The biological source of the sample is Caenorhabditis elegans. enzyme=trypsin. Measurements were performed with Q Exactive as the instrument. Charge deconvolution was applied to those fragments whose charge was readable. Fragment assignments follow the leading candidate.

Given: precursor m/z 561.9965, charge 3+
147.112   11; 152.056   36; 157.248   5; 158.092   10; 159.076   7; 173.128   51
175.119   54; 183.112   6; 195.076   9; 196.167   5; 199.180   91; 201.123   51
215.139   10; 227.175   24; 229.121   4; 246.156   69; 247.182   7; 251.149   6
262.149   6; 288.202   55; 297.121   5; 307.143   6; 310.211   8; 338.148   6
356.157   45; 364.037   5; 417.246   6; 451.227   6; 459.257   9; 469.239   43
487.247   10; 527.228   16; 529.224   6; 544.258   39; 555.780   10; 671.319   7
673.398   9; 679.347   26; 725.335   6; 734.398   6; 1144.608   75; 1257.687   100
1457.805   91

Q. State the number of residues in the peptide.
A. 14 residues.

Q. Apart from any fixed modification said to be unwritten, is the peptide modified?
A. No, none.

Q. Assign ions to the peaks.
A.
| m/z | ion |
|---|---|
| 175.119 | y1 +R |
| 288.202 | y2 +L |
| 417.246 | y3 +E |
| 673.398 | y5 +KQ |
| 1144.608 | y9 |
| 1257.687 | y10 +I |
| 1457.805 | y12 +TV |
| 227.175 | b2 +LL |
| 158.092 | y1-NH3 |
| 310.211 | b3-H2O |
| 199.180 | a2 |
| 173.128 | TV-CO internal |
| 183.112 | TV-H2O internal |
| 201.123 | TV internal |
| 215.139 | LT internal |

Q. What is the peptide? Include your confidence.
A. LLTVINQTQKQELR
Confidence: very high, 99%

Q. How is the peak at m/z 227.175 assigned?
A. Ion: b2. m/z: 227.175. Corresponds to the first 2 residues (LL), charge 1+.

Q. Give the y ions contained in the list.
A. y1, y2, y3, y5, y9, y10 and y12.

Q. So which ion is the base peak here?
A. The ion y10 accounts for m/z 1257.687: the last 10 residues (INQTQKQELR), charge 1+.

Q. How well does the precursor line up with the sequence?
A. Against the calculated m/z of 561.9966, the error is -0.1 ppm.